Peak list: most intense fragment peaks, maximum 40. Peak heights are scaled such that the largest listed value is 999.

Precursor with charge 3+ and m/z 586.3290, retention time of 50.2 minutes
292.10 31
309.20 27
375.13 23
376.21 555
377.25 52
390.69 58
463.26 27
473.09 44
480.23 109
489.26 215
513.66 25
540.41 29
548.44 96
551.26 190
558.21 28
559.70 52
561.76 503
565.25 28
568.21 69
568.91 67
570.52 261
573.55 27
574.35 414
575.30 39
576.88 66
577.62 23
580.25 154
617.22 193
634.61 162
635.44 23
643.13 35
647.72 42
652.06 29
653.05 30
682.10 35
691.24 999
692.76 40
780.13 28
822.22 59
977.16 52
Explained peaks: 376.21 [y1 +K(tmt)], 489.26 [y2 +L], 617.22 [y3 +Q], 309.20 [y3²⁺], 390.69 [y4²⁺ +Y], 643.13 [y9²⁺], 691.24 [b10²⁺], 480.23 [b7-H2O²⁺], 561.76 [b8-H2O²⁺], 570.52 [b8²⁺ or y8-NH3²⁺], 634.61 [b9²⁺ or y9-H2O²⁺], 580.25 [prec-H2O³⁺], 377.25 [y1 13C]
ID: (tmt)-EIESTSTYQLK(tmt) (confidence 99%)
Error: -0.5 ppm | Explained intensity: 67% | Cleavages seen: 5 of 10 | Neutral mass: 1755.965 Da | Stretches of unproven order: E1-I2, E3-T7

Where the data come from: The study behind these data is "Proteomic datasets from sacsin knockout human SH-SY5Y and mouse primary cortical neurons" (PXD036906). Sample: Mus musculus. Digestion: trypsin. Peptide fragmentation: CID. Fragment m/z values are accurate only to about 0.5.